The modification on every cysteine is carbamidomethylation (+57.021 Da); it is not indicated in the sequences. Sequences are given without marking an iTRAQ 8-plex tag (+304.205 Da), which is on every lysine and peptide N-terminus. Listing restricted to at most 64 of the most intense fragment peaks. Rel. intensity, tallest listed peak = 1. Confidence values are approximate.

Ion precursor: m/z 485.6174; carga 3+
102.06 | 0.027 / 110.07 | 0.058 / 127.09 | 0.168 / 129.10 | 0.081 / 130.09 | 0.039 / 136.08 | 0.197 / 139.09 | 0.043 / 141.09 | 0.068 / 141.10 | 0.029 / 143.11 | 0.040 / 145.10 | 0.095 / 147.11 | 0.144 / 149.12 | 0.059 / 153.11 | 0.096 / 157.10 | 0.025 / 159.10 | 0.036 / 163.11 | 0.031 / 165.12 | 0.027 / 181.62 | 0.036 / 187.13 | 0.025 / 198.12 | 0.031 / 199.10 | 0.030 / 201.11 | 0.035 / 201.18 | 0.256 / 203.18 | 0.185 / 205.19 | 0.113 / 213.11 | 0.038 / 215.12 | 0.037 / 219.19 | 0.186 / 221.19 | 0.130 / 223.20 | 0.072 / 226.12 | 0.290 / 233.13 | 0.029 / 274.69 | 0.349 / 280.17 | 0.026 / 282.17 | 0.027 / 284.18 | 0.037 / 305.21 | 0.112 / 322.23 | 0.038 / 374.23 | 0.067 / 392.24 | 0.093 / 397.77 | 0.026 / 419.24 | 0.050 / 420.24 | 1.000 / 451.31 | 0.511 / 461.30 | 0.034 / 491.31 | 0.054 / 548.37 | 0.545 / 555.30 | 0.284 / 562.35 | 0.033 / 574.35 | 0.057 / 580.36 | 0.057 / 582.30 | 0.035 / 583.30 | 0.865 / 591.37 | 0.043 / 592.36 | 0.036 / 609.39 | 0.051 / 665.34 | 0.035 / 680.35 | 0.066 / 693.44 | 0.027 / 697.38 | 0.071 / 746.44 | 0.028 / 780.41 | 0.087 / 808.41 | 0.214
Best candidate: DYPQVPK
Est. probability: 98%
Mass error: -5.9 ppm | Backbone bonds with an ion: 6 of 6 | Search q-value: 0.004 | Order not fixed by the main ion series: none
Matched peaks: 451.31: y1 +K | 548.37: y2 +P | 274.69: y2^2 | 420.24: b1 +D | 583.30: b2 +Y | 680.35: b3 +P | 808.41: b4 +Q | 392.24: a1 | 555.30: a2 | 780.41: a4 | 226.12: int PQ | 136.08: imm(Y) | 305.21: intact tag

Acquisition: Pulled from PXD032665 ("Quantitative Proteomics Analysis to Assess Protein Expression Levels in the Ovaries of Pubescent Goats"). Sample from Capra hircus. Conditions of this sample: strain: Anhui white goat; material: ovary; itraq mix: prepubertal and pubertal ovaries. Peptides were generated by digestion with trypsin. MS used: Q Exactive HF.